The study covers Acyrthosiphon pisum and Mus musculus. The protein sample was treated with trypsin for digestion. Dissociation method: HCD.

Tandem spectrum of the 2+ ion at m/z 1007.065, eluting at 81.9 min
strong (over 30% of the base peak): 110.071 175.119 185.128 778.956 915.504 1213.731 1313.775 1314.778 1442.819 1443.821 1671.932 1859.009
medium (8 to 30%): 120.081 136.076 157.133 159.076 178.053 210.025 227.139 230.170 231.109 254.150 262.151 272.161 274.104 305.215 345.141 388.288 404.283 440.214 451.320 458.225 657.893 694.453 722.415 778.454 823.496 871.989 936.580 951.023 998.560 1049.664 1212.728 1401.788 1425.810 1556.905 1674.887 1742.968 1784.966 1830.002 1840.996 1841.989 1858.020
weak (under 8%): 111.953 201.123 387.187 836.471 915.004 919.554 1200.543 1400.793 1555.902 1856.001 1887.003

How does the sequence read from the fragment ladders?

Precursor at m/z 1007.065 and 2+, hence neutral mass 2012.115 Da.

The y ladder begins at 19.018 (water plus a proton) and is read from the C-terminus:
y1 175.119: +156.101 = R
y2 262.151: +87.032 = S
y3 694.453: +432.302 = K(+304.21)
y4 823.496: +129.043 = E
y5 936.580: +113.084 = L/I
y6 1049.664: +113.084 = L/I
y7 1212.728: +163.064 = Y
y8 1313.775: +101.047 = T
y9 1442.819: +129.044 = E
y10 1555.902: +113.083 = L/I
Spacing between the final y ion and MH+: 457.22 = a stretch that the mass alone does not identify

b fragments, read from the N-terminus, starting with one proton (1.007):
b2 185.128: +184.121 = a gap (could be A + L/I, in either order)
b3 272.161: +87.033 = S
b? 458.225: +186.064 = a gap (could be W, or A + D, or E + G, in either order)

These steps get as far as (184.121 Da)S(186.064 Da)LETYLLEK(+304.21)SR, leaving the gaps open. Mass does not tell L from I, so L stands for either.

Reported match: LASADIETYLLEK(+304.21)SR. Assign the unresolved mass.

Gap 184.121 -> LA (184.121)
Gap 186.064 -> AD (186.064)
Whole peptide: calculated 2012.111 Da, measured 2012.115.

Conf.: almost certain, 99%
Marked peaks: 136.08 = immonium Y | 157.13 = a2 | 175.12 = y1 | 185.13 = b2 | 254.15 = b3-H2O | 262.15 = y2 | 272.16 = b3 | 274.10 = int(SAD) | 305.22 = tag ion | 345.14 = int(ASAD) | 387.19 = int(SADI) | 440.21 = b5-H2O | 458.23 = b5 | 694.45 = y3 | 778.45 = y10^2 | 823.50 = y4 | 915.00 = y13^2 | 919.55 = y5-NH3 | 936.58 = y5 | 1049.66 = y6 | 1212.73 = y7 | 1213.73 = y7 13C | 1313.78 = y8 | 1442.82 = y9 | 1555.90 = y10